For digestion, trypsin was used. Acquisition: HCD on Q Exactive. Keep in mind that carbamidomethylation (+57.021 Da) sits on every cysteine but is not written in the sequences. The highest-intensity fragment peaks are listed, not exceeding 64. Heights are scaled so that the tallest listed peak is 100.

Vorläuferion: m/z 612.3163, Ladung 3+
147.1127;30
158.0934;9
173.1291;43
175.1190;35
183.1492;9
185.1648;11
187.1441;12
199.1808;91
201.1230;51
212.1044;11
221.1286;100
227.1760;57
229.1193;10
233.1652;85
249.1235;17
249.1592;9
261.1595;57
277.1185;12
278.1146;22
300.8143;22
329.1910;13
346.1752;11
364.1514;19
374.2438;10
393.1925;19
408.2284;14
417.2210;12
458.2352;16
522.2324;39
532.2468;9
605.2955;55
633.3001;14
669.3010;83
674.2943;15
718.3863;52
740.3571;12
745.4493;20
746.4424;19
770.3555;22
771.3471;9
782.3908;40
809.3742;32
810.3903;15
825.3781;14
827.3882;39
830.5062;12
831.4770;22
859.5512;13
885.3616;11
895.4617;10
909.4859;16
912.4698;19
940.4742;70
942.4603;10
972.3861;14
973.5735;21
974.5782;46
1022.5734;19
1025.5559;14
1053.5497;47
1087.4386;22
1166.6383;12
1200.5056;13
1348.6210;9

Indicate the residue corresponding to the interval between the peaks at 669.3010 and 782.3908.
Spacing 113.0898 -> leucine or isoleucine (L/I), residue mass 113.0841.

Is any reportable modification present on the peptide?
Yes, record oxidation on M14.

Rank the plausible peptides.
{"DRPIEESLLLFEAM(+15.99)R": "99%"}

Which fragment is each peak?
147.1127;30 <?>
158.0934;9 <y1-NH3>
173.1291;43 <?>
175.1190;35 <y1>
183.1492;9 <?>
185.1648;11 <?>
187.1441;12 <?>
199.1808;91 <?>
201.1230;51 <?>
212.1044;11 <?>
221.1286;100 <?>
227.1760;57 <?>
229.1193;10 <?>
233.1652;85 <?>
249.1235;17 <?>
249.1592;9 <?>
261.1595;57 <?>
277.1185;12 <?>
278.1146;22 <?>
300.8143;22 <?>
329.1910;13 <y3-CH4SO>
346.1752;11 <?>
364.1514;19 <?>
374.2438;10 <?>
393.1925;19 <y3>
408.2284;14 <?>
417.2210;12 <?>
458.2352;16 <y4-CH4SO>
522.2324;39 <y4>
532.2468;9 <?>
605.2955;55 <?>
633.3001;14 <?>
669.3010;83 <y5>
674.2943;15 <?>
718.3863;52 <y6-CH4SO>
740.3571;12 <b6>
745.4493;20 <?>
746.4424;19 <?>
770.3555;22 <?>
771.3471;9 <?>
782.3908;40 <y6>
809.3742;32 <b7-H2O>
810.3903;15 <?>
825.3781;14 <?>
827.3882;39 <b7>
830.5062;12 <?>
831.4770;22 <y7-CH4SO>
859.5512;13 <?>
885.3616;11 <?>
895.4617;10 <y7>
909.4859;16 <?>
912.4698;19 <?>
940.4742;70 <b8>
942.4603;10 <?>
972.3861;14 <?>
973.5735;21 <?>
974.5782;46 <?>
1022.5734;19 <?>
1025.5559;14 <a9>
1053.5497;47 <b9>
1087.4386;22 <?>
1166.6383;12 <b10>
1200.5056;13 <?>
1348.6210;9 <?>
Looks chimeric with: ILFIFIDSDHTDNQR, charge 3, m/z 611.98; its peaks: b2 227.1760, b3 374.2438, y3 417.2210, y4 532.2468, y6 770.3555, y9 1087.4386